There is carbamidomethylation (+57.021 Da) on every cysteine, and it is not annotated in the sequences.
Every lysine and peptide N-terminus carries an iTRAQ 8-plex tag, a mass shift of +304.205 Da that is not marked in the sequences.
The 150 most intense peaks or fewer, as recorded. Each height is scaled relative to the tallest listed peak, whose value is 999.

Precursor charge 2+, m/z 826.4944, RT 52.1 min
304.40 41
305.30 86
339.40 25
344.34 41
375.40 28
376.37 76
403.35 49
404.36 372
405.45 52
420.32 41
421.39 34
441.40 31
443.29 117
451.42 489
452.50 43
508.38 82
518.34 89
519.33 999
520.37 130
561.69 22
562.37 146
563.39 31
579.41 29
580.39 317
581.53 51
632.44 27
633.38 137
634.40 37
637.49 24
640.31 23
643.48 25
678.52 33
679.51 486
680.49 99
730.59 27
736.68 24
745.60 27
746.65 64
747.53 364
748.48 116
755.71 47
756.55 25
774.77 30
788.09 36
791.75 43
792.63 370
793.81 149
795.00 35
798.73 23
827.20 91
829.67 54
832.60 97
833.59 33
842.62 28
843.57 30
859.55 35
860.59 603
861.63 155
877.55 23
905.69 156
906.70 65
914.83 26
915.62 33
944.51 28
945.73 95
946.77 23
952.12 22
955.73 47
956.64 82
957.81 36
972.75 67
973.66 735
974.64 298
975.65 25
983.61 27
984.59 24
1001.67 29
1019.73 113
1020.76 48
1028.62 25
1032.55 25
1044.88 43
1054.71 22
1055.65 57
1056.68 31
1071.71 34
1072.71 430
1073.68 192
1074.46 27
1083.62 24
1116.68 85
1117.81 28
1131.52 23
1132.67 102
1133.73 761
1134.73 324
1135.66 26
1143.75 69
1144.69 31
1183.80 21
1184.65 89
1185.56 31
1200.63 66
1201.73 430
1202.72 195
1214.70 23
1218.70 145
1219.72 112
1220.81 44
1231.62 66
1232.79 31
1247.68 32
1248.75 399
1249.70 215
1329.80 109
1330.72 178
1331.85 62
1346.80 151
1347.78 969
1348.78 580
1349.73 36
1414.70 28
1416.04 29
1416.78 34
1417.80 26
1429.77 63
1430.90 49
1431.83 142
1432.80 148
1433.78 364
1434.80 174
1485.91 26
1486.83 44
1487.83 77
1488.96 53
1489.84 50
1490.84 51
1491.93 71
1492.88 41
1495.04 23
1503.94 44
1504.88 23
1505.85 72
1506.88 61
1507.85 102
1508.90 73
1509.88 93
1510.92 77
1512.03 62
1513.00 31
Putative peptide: VDNNLIVEK
ID confidence: 99%
Mods: only the fixed ones
Explained intensity: 59%
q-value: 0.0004
Protein: Cyclin-dependent kinase 13 (Cdk13, A0A8I6AEX0)
Identified fragments:
- a1, 376.37
- b1, 404.36
- b1 13C, 405.45
- y1, 451.42
- y1 13C, 452.50
- b2, 519.33
- b2 13C, 520.37
- y2-H2O, 562.37
- y2, 580.39
- y2 13C, 581.53
- b3, 633.38
- b3 13C, 634.40
- y3, 679.51
- y3 13C, 680.49
- b4, 747.53
- b4 13C, 748.48
- y4, 792.63
- y4 13C, 793.81
- a5, 832.60
- b5-H2O, 842.62
- b5-NH3, 843.57
- b5, 860.59
- b5 13C, 861.63
- y5, 905.69
- y5 13C, 906.70
- b6-H2O, 955.73
- b6-NH3, 956.64
- b6-NH3 13C, 957.81
- b6, 973.66
- b6 13C, 974.64
- y6-H2O, 1001.67
- y6, 1019.73
- y6 13C, 1020.76
- b7-H2O, 1054.71
- b7-NH3, 1055.65
- b7-NH3 13C, 1056.68
- b7, 1072.71
- b7 13C, 1073.68
- y7-NH3, 1116.68
- y7-NH3 13C, 1117.81
- y7, 1133.73
- y7 13C, 1134.73
- b8-H2O, 1183.80
- b8-NH3, 1184.65
- b8-NH3 13C, 1185.56
- b8, 1201.73
- b8 13C, 1202.72
- y8, 1248.75
- y8 13C, 1249.70

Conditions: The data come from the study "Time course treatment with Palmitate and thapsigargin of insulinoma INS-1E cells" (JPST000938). The specimen is from Rattus rattus. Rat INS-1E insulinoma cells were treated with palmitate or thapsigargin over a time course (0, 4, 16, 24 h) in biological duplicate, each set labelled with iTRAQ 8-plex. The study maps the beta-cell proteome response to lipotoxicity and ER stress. Sample conditions: material: INS-1E insulinoma cells; strain: INS-1E. Protein digestion was performed with trypsin. Which instrument and fragmentation? LTQ Orbitrap Velos and CID. Fragments were measured at unit resolution, so match them within 0.5 m/z.